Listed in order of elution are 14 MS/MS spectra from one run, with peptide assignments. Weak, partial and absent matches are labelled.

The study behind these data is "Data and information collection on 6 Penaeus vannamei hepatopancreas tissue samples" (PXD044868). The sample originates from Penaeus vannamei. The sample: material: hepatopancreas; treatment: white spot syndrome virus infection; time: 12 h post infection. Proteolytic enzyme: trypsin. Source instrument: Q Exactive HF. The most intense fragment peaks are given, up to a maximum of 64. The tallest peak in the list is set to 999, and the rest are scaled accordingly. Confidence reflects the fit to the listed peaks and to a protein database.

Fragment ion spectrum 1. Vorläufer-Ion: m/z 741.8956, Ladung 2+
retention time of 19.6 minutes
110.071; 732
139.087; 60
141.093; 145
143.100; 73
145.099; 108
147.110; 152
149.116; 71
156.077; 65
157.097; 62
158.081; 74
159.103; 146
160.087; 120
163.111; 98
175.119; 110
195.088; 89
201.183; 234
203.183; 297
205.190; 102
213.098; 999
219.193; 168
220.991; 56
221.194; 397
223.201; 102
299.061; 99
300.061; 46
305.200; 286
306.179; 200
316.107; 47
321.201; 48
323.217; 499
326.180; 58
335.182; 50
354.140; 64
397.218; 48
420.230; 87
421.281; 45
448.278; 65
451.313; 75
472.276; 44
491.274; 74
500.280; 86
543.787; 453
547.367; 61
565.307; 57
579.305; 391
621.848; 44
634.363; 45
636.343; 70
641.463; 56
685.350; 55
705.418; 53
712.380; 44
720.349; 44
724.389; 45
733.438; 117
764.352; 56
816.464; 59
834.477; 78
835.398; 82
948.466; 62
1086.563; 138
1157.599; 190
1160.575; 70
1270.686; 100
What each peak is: 213.10 (y2 +HG) | 326.18 (y3 +I) | 397.22 (y4 +A) | 634.36 (b3 +(itraq8)-ISE) | 733.44 (b4 +V) | 834.48 (b5 +T) | 1086.56 (b7 +HD) | 543.79 (b7++) | 1157.60 (b8 +A) | 579.31 (b8++) | 1270.69 (b9 +I) | 195.09 (y2-H2O) | 816.46 (b5-H2O) | 354.14 (THD internal) | 110.07 (immonium H)
Best match: (itraq8)-ISEVTHDAIHG, probability 0.99
Chemical formula: C57[13C]7H103N18[15N]O21 | Calculated monoisotopic mass: 1481.7781 Da | Explained intensity: 41% | Measured neutral mass: 1481.777 Da | Cleavage: one end was not made by the enzyme

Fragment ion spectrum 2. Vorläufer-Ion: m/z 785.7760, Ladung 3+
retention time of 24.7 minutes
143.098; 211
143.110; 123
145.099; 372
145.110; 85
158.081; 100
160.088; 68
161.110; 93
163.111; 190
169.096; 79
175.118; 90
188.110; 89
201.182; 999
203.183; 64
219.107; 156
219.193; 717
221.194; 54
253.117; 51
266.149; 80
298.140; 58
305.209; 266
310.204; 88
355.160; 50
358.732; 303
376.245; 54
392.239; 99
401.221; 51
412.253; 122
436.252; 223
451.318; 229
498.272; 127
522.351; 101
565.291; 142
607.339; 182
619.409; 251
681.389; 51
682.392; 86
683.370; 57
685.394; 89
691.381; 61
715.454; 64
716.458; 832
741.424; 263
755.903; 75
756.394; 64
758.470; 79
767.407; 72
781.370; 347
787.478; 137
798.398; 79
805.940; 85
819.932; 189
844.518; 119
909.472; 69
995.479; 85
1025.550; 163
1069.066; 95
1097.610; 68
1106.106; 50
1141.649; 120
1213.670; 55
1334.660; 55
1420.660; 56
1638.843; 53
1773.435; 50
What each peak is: 451.32 (y1 +K(itraq8)) | 522.35 (y2 +A) | 619.41 (y3 +P) | 310.20 (y3++) | 716.46 (y4 +P) | 358.73 (y4++) | 844.52 (y6 +GA) | 1141.65 (y9 +PAE) | 787.48 (y10++ +K(itraq8)) | 436.25 (b1 +(itraq8)-M) | 565.29 (b2 +E) | 781.37 (b4 +TD) | 1213.67 (b5 +K(itraq8)) | 607.34 (b5++) | 691.38 (b7++ +PA) | 755.90 (b8++ +E) | 1638.84 (b10 +GA) | 819.93 (b10++) | 266.15 (APP internal) | 298.14 (PAE internal) | 355.16 (PAEG internal) | 305.21 (whole tag)
Best match: (itraq8)-METDK(itraq8)PAEGAPPAK(itraq8) picked at isotope +1, probability 0.99
Chemical formula: C82[13C]21H172N25[15N]3O31S | Calculated monoisotopic mass: 2353.3080 Da | Explained intensity: 41% | Measured neutral mass: 2354.306 Da (M+1 peak)

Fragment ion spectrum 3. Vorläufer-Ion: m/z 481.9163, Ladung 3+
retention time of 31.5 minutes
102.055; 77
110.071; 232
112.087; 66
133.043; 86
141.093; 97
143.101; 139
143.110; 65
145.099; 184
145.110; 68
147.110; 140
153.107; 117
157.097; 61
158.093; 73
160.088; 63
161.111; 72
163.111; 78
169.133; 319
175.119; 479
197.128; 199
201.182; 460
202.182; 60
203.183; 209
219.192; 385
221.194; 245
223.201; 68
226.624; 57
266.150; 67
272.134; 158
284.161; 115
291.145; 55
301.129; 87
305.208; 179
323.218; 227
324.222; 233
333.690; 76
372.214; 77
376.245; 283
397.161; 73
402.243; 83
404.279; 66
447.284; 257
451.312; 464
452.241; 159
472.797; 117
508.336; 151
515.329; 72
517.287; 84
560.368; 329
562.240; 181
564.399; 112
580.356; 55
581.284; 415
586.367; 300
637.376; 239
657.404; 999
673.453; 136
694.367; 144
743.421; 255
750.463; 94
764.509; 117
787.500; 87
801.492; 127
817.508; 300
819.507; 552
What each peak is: 451.31 (y1 +K(itraq8)) | 508.34 (y2 +G) | 301.13 (b2 +HY) | 562.24 (b4 +NF) | 397.16 (b3-H2O) | 110.07 (immonium H) | 133.04 (immonium C(cam))
Best match: HYNFLTC(cam)GK(itraq8), probability 0.55
Measured neutral mass: 1442.727 Da

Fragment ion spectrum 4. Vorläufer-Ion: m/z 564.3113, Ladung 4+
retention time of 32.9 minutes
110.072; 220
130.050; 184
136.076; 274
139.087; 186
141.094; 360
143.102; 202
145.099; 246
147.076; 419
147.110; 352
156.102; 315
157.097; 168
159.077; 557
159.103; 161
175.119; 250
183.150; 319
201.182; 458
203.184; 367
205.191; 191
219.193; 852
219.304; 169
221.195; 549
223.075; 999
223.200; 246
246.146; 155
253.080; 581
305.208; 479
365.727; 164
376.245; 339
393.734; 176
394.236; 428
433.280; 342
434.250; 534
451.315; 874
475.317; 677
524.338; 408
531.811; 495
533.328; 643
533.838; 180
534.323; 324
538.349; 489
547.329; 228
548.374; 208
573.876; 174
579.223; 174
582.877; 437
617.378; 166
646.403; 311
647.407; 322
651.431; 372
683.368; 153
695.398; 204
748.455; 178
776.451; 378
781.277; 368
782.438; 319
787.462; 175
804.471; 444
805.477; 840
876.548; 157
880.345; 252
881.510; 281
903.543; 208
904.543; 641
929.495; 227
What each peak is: 175.12 (y1 +R) | 579.22 (y4 +DEC(cam)) | 781.28 (y6 +SD) | 880.35 (y7 +V) | 582.88 (b5++) | 524.34 (b4-H2O++) | 573.88 (b5-H2O++)
Best match: (itraq8)-QK(itraq8)VTVPIVSDDEC(cam)R, probability 0.70
Measured neutral mass: 2253.216 Da

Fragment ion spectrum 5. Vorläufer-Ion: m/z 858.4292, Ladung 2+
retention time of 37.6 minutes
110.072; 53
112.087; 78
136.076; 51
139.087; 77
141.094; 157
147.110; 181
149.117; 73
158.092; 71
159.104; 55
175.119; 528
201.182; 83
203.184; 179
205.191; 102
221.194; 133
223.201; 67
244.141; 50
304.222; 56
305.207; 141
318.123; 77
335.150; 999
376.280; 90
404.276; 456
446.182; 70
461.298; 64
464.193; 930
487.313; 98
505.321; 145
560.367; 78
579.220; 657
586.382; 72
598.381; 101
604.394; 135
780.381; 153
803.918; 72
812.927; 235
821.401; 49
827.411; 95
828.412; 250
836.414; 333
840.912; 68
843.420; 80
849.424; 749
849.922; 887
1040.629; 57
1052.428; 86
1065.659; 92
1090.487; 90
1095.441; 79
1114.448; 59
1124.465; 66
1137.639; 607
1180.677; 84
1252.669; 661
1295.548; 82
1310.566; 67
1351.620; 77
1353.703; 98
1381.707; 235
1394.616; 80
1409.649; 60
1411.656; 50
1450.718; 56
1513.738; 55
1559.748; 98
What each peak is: 175.12 (y1 +R) | 335.15 (y2 +C(cam)) | 464.19 (y3 +E) | 579.22 (y4 +D) | 404.28 (b1 +(itraq8)-V) | 505.32 (b2 +T) | 604.39 (b3 +V) | 1137.64 (b8) | 1252.67 (b9 +D) | 1381.71 (b10 +E) | 158.09 (y1-NH3) | 318.12 (y2-NH3) | 446.18 (y3-H2O) | 1095.44 (y9-NH3) | 1295.55 (y11-NH3) | 487.31 (b2-H2O) | 586.38 (b3-H2O) | 376.28 (a1) | 849.42 (prec-H2O++) | 849.92 (prec-NH3++) | 112.09 (immonium R-NH3)
Best match: (itraq8)-VTVPIVSDDEC(cam)R + a sodium ion in place of a proton (+21.982 Da) (site open), probability 0.90
Measured neutral mass: 1714.844 Da

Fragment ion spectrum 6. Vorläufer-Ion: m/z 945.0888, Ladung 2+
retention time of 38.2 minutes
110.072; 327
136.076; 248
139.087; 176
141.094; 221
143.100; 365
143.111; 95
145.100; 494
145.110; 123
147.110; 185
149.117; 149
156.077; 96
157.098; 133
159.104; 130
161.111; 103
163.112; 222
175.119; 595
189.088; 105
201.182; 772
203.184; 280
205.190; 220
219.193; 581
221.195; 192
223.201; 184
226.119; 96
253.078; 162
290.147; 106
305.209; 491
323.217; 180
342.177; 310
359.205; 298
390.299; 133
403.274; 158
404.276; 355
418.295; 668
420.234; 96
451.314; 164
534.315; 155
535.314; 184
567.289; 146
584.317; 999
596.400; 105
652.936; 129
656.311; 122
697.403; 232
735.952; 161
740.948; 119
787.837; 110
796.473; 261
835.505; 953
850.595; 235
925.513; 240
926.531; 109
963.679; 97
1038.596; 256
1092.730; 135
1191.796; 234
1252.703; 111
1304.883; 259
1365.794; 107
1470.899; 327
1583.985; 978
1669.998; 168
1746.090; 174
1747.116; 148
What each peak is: 175.12 (y1 +R) | 359.21 (y3 +PS) | 584.32 (y5 +PQ) | 697.40 (y6 +I) | 796.47 (y7 +V) | 925.51 (y8 +E) | 1038.60 (y9 +L) | 1470.90 (y10 +K(itraq8)) | 735.95 (y10++) | 418.30 (b1 +(itraq8)-I) | 850.60 (b2 +K(itraq8)) | 963.68 (b3 +L) | 1092.73 (b4 +E) | 1191.80 (b5 +V) | 596.40 (b5++) | 1304.88 (b6 +I) | 652.94 (b6++) | 342.18 (y3-NH3) | 567.29 (y5-NH3) | 390.30 (a1)
Best match: (itraq8)-IK(itraq8)LEVIPQPSR picked at isotope +1, probability 0.99
Chemical formula: C72[13C]14H150N22[15N]2O22 | Calculated monoisotopic mass: 1887.1767 Da | Explained intensity: 35% | Measured neutral mass: 1888.163 Da (M+1 peak)

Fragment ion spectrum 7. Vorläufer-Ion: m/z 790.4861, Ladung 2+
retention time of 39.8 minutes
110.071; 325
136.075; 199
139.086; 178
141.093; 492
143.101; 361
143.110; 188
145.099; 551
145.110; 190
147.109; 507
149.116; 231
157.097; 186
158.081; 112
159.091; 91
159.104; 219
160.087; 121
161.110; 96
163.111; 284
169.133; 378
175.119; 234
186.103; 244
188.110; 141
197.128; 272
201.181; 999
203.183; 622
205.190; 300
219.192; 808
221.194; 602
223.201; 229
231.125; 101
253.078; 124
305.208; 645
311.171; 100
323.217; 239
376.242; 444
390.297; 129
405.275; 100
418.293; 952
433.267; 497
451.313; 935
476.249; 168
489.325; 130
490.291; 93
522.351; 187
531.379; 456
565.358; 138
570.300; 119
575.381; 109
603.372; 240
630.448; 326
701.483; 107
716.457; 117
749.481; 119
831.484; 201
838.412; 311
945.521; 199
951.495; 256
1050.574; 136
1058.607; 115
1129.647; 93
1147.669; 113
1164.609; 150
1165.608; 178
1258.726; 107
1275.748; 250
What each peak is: 451.31 (y1 +K(itraq8)) | 522.35 (y2 +A) | 749.48 (y4 +NI) | 433.27 (b1 +(itraq8)-Q) | 490.29 (b2 +G) | 603.37 (b3 +L) | 716.46 (b4 +L) | 831.48 (b5 +D) | 945.52 (b6 +N) | 1058.61 (b7 +I) | 1129.65 (b8 +A) | 405.28 (a1) | 575.38 (a3)
Best match: (itraq8)-QGLLDNIAK(itraq8), probability 0.99
Chemical formula: C56[13C]14H122N18[15N]2O20 | Calculated monoisotopic mass: 1578.9555 Da | Explained intensity: 17% | Measured neutral mass: 1578.958 Da | Cleavage: one end was not made by the enzyme

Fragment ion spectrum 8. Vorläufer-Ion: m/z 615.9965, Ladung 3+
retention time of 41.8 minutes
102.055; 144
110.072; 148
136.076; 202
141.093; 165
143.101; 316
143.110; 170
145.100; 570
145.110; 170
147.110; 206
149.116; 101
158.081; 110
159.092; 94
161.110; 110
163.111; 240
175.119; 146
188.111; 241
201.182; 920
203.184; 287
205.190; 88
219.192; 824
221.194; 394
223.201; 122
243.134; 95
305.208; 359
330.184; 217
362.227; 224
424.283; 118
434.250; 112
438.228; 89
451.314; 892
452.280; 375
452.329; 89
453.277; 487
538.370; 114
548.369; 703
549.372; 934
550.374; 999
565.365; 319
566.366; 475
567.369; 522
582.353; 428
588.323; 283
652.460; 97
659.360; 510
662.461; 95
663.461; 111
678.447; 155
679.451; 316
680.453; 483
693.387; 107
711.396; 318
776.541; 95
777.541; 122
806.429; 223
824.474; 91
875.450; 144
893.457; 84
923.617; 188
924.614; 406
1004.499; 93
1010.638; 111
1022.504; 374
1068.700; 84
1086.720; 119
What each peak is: 451.31 (y1 +K(itraq8)) | 582.35 (y2 +M) | 711.40 (y3 +E) | 824.47 (y4 +I) | 362.23 (b1 +(itraq8)-G) | 588.32 (b3 +PE) | 659.36 (b4 +A) | 806.43 (b5 +F) | 893.46 (b6 +S) | 1022.50 (b7 +E) | 693.39 (y3-H2O) | 875.45 (b6-H2O) | 1004.50 (b7-H2O) | 102.06 (immonium E) | 305.21 (whole tag)
Best match: (itraq8)-GPEAFSEIEMK(itraq8), probability 0.99
Chemical formula: C68[13C]14H132N18[15N]2O25S | Calculated monoisotopic mass: 1844.9804 Da | Explained intensity: 24% | Measured neutral mass: 1844.968 Da | Cleavage: one end was not made by the enzyme

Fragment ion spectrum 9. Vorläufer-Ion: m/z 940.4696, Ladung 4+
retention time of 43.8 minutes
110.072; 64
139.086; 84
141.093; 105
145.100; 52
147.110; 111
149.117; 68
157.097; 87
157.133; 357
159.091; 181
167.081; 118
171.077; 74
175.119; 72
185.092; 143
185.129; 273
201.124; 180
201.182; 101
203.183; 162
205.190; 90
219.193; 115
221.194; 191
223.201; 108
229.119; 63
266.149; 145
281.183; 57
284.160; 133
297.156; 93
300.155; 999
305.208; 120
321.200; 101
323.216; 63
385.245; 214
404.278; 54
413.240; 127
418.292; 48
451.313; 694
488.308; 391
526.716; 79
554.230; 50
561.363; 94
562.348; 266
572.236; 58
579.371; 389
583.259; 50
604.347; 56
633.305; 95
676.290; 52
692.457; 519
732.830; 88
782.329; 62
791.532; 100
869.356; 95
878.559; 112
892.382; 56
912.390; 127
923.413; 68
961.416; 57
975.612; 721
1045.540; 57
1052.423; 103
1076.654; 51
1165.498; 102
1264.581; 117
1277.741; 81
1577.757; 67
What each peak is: 451.31 (y1 +K(itraq8)) | 579.37 (y2 +Q) | 692.46 (y3 +L) | 791.53 (y4 +V) | 878.56 (y5 +S) | 975.61 (y6 +P) | 488.31 (y6++) | 1076.65 (y7 +T) | 1277.74 (y10 +GGS) | 185.13 (b2 +AI) | 300.16 (b3 +D) | 413.24 (b4 +I) | 1045.54 (b11) | 732.83 (b15++) | 1577.76 (b16 +I) | 561.36 (y2-H2O) | 562.35 (y2-NH3) | 157.13 (a2) | 385.25 (a4) | 157.10 (PS-CO internal) | 167.08 (PS-H2O internal) | 185.09 (PS internal) | 201.12 (ID-CO internal) | 229.12 (ID internal) | 266.15 (PSV-H2O internal) | 284.16 (PSV internal) | 297.16 (PAQ internal) | 110.07 (immonium H) | 159.09 (immonium W)
Best match: AIDIPAQGHAASGDC(cam)IVSGWGTTSEGGSTPSVLQK(itraq8), probability 0.90
Chemical formula: C153[13C]7H256N45[15N]O56S | Calculated monoisotopic mass: 3757.8524 Da | Explained intensity: 69% | Measured neutral mass: 3757.849 Da

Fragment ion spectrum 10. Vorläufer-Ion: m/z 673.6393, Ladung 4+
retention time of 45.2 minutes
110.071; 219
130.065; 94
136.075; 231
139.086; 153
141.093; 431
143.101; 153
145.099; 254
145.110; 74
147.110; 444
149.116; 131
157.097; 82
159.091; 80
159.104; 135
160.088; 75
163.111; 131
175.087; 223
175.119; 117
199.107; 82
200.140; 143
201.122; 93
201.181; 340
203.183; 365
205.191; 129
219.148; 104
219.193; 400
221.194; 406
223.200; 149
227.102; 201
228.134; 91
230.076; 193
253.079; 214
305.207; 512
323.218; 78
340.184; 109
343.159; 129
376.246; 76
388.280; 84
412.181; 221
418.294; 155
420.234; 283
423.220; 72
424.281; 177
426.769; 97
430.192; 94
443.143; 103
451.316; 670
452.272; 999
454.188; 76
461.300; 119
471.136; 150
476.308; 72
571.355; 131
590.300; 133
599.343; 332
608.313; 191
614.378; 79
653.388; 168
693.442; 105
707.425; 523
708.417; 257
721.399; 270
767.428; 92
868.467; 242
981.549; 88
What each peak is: 451.32 (y1 +K(itraq8)) | 653.39 (y2 +W(ox)) | 767.43 (y3 +N) | 420.23 (b1 +(itraq8)-D) | 608.31 (b3 +ST) | 721.40 (b4 +L) | 868.47 (b5 +F) | 981.55 (b6 +I) | 707.43 (b7++ +K(itraq8)) | 590.30 (b3-H2O) | 340.18 (PEL internal) | 159.09 (immonium W)
Best match: (itraq8)-DSTLFIK(itraq8)PELTANW(ox)K(itraq8), probability 0.90
Chemical formula: C103[13C]21H199N28[15N]3O34 | Calculated monoisotopic mass: 2690.5411 Da | Explained intensity: 22% | Measured neutral mass: 2690.528 Da

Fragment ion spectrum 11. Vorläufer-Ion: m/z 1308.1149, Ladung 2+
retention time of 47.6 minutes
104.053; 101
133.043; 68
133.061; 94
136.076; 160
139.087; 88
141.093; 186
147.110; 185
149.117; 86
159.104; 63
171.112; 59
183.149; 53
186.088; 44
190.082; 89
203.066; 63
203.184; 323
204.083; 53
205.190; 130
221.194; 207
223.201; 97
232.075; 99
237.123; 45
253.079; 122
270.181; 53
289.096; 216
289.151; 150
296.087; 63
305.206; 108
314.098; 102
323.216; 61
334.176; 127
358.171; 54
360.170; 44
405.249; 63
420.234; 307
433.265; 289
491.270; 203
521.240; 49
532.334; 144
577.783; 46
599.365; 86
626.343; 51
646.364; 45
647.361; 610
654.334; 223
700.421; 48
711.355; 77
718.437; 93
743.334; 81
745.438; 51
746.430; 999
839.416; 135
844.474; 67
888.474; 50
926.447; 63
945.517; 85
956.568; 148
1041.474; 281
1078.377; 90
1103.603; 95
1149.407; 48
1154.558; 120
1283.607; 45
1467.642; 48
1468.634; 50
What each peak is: 133.06 (y1 +N) | 190.08 (y2 +G) | 289.15 (y3 +V) | 433.27 (b1 +(itraq8)-Q) | 532.33 (b2 +V) | 647.36 (b3 +D) | 746.43 (b4 +V) | 956.57 (b6 +PI) | 1103.60 (b7 +M(ox)) | 718.44 (a4) | 270.18 (GIV internal) | 334.18 (AVY internal) | 104.05 (immonium M) | 133.04 (immonium C(cam)) | 136.08 (immonium Y)
Best match: (itraq8)-QVDVPIM(ox)TNDDC(cam)DAVYGIVGN, probability 0.90
Chemical formula: C103[13C]7H175N28[15N]O40S2 | Calculated monoisotopic mass: 2614.2198 Da | Explained intensity: 39% | Measured neutral mass: 2614.215 Da | Cleavage: one end was not made by the enzyme

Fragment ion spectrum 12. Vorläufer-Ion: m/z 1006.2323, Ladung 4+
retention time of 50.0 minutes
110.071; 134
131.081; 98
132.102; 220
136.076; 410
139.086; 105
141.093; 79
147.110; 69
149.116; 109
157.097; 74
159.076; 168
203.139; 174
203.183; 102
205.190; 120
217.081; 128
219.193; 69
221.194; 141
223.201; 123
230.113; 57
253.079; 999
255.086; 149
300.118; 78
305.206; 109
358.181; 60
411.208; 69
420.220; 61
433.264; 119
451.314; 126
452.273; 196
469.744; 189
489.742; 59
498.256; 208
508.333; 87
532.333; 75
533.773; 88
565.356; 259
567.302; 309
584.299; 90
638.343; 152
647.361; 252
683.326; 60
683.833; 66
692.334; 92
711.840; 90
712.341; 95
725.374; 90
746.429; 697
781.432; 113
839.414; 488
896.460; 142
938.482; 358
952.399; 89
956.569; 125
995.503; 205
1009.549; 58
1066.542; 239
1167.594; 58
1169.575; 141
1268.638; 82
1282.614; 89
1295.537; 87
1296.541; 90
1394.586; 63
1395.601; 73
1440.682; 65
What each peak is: 451.31 (y1 +K(itraq8)) | 508.33 (y2 +G) | 565.36 (y3 +G) | 781.43 (y5 +SE) | 896.46 (y6 +D) | 1009.55 (y7 +I) | 1169.58 (y8 +C(cam)) | 1268.64 (y9 +V) | 433.26 (b1 +(itraq8)-Q) | 532.33 (b2 +V) | 647.36 (b3 +D) | 746.43 (b4 +V) | 956.57 (b6 +PI) | 839.41 (y14-H2O++) | 136.08 (immonium Y)
Best match: (itraq8)-QVDVPIM(ox)TN(deam)DDC(cam)NAVYGIVGN(deam)GVVC(cam)IDSEGGK(itraq8), probability 0.30; else (itraq8)-QVDVPIM(ox)TNDDC(cam)N(deam)AVYGIVGN(deam)GVVC(cam)IDSEGGK(itraq8), probability 0.30; else (itraq8)-QVDVPIM(ox)TNDDC(cam)NAVYGIVGN(deam)GVVC(cam)IDSEGGK(itraq8) picked at isotope +1, probability 0.10; else (itraq8)-QVDVPIM(ox)TN(deam)DDC(cam)N(deam)AVYGIVGNGVVC(cam)IDSEGGK(itraq8), probability 0.05
Measured neutral mass: 4020.900 Da

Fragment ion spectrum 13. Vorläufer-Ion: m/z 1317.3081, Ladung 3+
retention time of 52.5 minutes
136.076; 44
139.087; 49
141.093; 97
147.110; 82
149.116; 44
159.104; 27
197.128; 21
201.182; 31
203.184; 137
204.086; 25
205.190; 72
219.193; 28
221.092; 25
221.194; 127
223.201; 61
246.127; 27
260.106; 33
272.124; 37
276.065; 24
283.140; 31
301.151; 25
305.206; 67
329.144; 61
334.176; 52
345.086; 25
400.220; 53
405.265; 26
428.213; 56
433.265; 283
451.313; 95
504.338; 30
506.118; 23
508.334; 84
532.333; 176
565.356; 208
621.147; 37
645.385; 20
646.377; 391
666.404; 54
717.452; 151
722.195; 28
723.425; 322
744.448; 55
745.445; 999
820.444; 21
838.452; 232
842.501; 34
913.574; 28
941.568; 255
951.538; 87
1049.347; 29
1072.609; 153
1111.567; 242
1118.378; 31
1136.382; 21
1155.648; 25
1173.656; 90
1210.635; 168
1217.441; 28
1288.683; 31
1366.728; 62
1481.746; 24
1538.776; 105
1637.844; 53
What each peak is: 451.31 (y1 +K(itraq8)) | 508.33 (y2 +G) | 565.36 (y3 +G) | 666.40 (y4 +T) | 723.43 (y5 +G) | 838.45 (y6 +D) | 951.54 (y7 +I) | 1111.57 (y8 +C(cam)) | 1210.64 (y9 +V) | 1366.73 (y11 +GV) | 1481.75 (y12 +D) | 1538.78 (y13 +G) | 1637.84 (y14 +V) | 433.27 (b1 +(itraq8)-Q) | 532.33 (b2 +V) | 646.38 (b3 +N) | 745.45 (b4 +V) | 842.50 (b5 +P) | 941.57 (b6 +V) | 1072.61 (b7 +M) | 1173.66 (b8 +T) | 1288.68 (b9 +N(deam)) | 820.44 (y6-H2O) | 1155.65 (b8-H2O) | 504.34 (a2) | 717.45 (a4) | 913.57 (a6) | 197.13 (VP internal) | 221.09 (YG internal) | 260.11 (VC(cam) internal) | 272.12 (VGD internal) | 276.07 (DC(cam) internal) | 329.14 (VGDG internal) | 334.18 (YGI internal) | 136.08 (immonium Y)
Best match: (itraq8)-QVNVPVMTN(deam)NDC(cam)DSVYGIVGDGVVC(cam)IDGTGGK(itraq8) picked at isotope +1, probability 0.55; else (itraq8)-QVNVPVMTN(deam)N(deam)DC(cam)DSVYGIVGDGVVC(cam)IDGTGGK(itraq8), probability 0.25; else (itraq8)-QVNVPVMTNN(deam)DC(cam)DSVYGIVGDGVVC(cam)IDGTGGK(itraq8) picked at isotope +1, probability 0.05
The 1 Da shift has two readings: isotope or deamidation.
Measured neutral mass: 3948.902 Da (M+1 peak)

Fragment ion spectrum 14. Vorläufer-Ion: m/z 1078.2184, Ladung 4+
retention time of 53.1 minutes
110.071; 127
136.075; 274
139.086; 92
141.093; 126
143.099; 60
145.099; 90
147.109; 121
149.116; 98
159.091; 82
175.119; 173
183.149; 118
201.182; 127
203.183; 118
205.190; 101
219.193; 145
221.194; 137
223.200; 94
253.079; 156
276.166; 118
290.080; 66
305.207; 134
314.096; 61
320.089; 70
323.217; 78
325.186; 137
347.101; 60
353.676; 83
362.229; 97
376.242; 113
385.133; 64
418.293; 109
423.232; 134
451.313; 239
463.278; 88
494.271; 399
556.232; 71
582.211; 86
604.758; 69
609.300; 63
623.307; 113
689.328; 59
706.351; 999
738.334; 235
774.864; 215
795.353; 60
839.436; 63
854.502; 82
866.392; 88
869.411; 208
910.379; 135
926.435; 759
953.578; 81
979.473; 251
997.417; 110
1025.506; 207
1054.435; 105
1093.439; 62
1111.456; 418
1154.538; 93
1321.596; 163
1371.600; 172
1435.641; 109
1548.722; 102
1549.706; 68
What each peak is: 175.12 (y1 +R) | 276.17 (y2 +T) | 423.23 (y3 +F) | 494.27 (y4 +A) | 609.30 (y5 +D) | 706.35 (y6 +P) | 353.68 (y6++) | 869.41 (y7 +Y) | 926.44 (y8 +G) | 1025.51 (y9 +V) | 1154.54 (y10 +E) | 1371.60 (y12 +GC(cam)) | 362.23 (b1 +(itraq8)-G) | 463.28 (b2 +T) | 623.31 (b3 +C(cam)) | 738.33 (b4 +N(deam)) | 795.35 (b5 +G) | 910.38 (b6 +D) | 997.42 (b7 +S) | 1054.44 (b8 +G) | 1111.46 (b9 +G) | 1321.60 (b11 +PL) | 1435.64 (b12 +N) | 1548.72 (b13 +L) | 689.33 (y6-NH3) | 1093.44 (b9-H2O) | 290.08 (C(cam)E internal) | 320.09 (N(deam)GM(ox) internal) | 325.19 (PLN internal) | 347.10 (GC(cam)E internal) | 136.08 (immonium Y)
Best match: (itraq8)-GTC(cam)N(deam)GDSGGPLNLN(deam)GM(ox)TYGITSFGSSAGC(cam)EVGYPDAFTR, probability 0.85; else (itraq8)-GTC(cam)N(deam)GDSGGPLNLNGM(ox)TYGITSFGSSAGC(cam)EVGYPDAFTR picked at isotope +1, probability 0.10
The 1 Da shift has two readings: isotope or deamidation.
Chemical formula: C174[13C]7H273N48[15N]O67S3 | Calculated monoisotopic mass: 4308.8829 Da | Explained intensity: 62% | Measured neutral mass: 4308.844 Da